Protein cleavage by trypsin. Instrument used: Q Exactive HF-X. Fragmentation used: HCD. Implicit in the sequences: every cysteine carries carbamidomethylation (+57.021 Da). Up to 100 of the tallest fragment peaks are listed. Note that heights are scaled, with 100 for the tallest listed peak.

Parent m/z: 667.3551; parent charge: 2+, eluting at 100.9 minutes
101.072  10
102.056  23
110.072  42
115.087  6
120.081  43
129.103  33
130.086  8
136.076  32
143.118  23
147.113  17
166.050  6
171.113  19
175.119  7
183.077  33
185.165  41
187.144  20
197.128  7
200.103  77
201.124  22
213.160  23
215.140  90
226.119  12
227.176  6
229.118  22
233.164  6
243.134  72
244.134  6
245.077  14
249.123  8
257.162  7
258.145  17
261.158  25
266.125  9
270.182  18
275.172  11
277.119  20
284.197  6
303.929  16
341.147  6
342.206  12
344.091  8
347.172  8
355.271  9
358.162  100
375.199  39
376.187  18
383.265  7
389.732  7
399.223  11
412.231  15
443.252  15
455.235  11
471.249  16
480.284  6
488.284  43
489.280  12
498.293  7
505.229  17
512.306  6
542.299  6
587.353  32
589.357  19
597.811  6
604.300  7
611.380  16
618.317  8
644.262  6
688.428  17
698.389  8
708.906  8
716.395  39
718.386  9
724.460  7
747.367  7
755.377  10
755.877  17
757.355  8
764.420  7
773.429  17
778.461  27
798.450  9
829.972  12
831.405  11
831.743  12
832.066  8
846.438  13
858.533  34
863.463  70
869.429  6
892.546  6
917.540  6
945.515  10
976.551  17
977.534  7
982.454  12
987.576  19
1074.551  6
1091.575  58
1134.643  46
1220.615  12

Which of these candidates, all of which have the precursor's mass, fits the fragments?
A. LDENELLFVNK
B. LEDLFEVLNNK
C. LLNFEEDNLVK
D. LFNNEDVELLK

B, namely LEDLFEVLNNK.

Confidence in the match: 0.99
Fragment matches: [(147.11, "y1+"), (261.16, "y2+"), (375.20, "y3+"), (488.28, "y4+"), (587.35, "y5+"), (716.40, "y6+"), (863.46, "y7+"), (976.55, "y8+"), (1091.58, "y9+"), (1220.62, "y10+"), (243.13, "b2+"), (358.16, "b3+"), (471.25, "b4+"), (618.32, "b5+"), (129.10, "y1-H2O+"), (130.09, "y1-NH3+"), (698.39, "y6-H2O+"), (1074.55, "y9-NH3+"), (215.14, "a2+"), (443.25, "a4+"), (376.19, "DLF internal"), (505.23, "EDLF internal"), (102.06, "immonium E"), (120.08, "immonium F")]
Probably co-isolated: LVGILDILDEENRLPQPSDQHFTSVVHQK/5 at m/z 666.35, with b2+ 213.16, b3+ 270.18, y2+ 275.17, b4+ 383.27, y3+ 412.23, b6+ 611.38, b7+ 724.46, y7+ 798.45, y8+ 945.52